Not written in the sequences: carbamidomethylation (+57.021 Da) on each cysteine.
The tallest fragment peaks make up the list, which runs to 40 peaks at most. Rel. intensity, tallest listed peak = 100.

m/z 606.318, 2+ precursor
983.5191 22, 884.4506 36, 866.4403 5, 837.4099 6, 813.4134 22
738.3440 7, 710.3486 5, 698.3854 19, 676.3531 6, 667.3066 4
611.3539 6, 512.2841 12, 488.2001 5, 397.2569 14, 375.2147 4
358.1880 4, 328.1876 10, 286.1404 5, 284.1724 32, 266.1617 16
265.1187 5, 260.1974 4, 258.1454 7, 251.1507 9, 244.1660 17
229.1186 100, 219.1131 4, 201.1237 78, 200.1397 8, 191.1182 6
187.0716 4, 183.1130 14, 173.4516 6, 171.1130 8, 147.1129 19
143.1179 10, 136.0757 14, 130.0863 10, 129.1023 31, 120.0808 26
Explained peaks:
- y1 +K, 147.1129
- y2 +H, 284.1724
- y3 +L, 397.2569
- y4 +D, 512.2841
- y5 +V, 611.3539
- y6 +S, 698.3854
- y7 +N[Deamidated], 813.4134
- y8 +A, 884.4506
- y9 +V, 983.5191
- b2 +VE, 229.1186
- b3 +V, 328.1876
- y1-H2O, 129.1023
- y1-NH3, 130.0863
- y2-H2O, 266.1617
- y8-H2O, 866.4403
- a2, 201.1237
- int. VA-CO, 143.1179
- int. VA, 171.1130
- int. AN[Deamidated], 187.0716
- int. LH, 251.1507
- int. VAN[Deamidated], 286.1404
Top candidate: VEVAN[Deamidated]SVDLHK
Estimated confidence: confident
Mods: deamidation on N5
Monoisotopic mass: 1210.6194 Da
Explained intensity: 75%
Backbone bonds with an ion: 9 of 10
Organism: Fusobacterium nucleatum
Measured neutral mass: 1210.621 Da
Residues whose order the peaks leave open: V1-E2

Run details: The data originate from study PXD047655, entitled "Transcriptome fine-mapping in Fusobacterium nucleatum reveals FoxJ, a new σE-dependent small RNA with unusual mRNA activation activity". Origin (species): Fusobacterium nucleatum subsp. nucleatum ATCC 23726. Recorded for this sample: strain: ATCC 23726; material: cells; genome: NZ_CP028109.1. The sample was digested using trypsin. Setup: Orbitrap Fusion, HCD.